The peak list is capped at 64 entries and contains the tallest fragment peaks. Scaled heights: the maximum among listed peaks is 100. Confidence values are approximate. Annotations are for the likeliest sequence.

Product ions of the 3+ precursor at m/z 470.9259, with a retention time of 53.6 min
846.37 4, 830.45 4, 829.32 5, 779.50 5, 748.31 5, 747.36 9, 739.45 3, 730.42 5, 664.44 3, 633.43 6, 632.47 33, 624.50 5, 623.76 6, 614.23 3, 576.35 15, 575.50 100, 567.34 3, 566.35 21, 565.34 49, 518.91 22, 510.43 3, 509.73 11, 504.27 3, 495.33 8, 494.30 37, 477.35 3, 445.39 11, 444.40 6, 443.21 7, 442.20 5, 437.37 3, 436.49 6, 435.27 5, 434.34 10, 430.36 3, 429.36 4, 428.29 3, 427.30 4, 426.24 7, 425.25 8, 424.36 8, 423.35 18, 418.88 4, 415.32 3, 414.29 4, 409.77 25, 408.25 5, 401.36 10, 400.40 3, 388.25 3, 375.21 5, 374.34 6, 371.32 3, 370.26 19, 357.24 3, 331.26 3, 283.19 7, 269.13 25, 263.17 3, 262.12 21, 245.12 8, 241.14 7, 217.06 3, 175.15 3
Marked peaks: b2-NH3 = 245.12, b2 = 262.12, b3-H2O = 357.24, b6(2+) = 374.34, y3 = 423.35, y8-H2O(2+) = 445.39, y4 = 494.30, y4 M+1 = 495.33, b4 = 504.27, y9(2+) = 518.91, y5 = 565.34, y5 M+1 = 566.35, y10(2+) = 575.50, y11(2+) = 632.47, y6 = 664.44, b6 = 747.36, b6 M+1 = 748.31, y7 = 779.50, b7 = 846.37
Candidates, best first:
1. FNIEKDVAAYIK 0.99
Error: +0.3 ppm; Intensity explained: 56%; Cleavages seen: 9 of 11; Measured neutral mass: 1409.756 Da

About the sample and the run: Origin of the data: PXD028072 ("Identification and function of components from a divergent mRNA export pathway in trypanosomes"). This one is from Trypanosoma cruzi Dm28c. Sample details: strain: Dm28c; genotype: wild type. The digestion used trypsin. Instrument: LTQ Orbitrap XL ETD. Fragment tolerance: 0.5 m/z.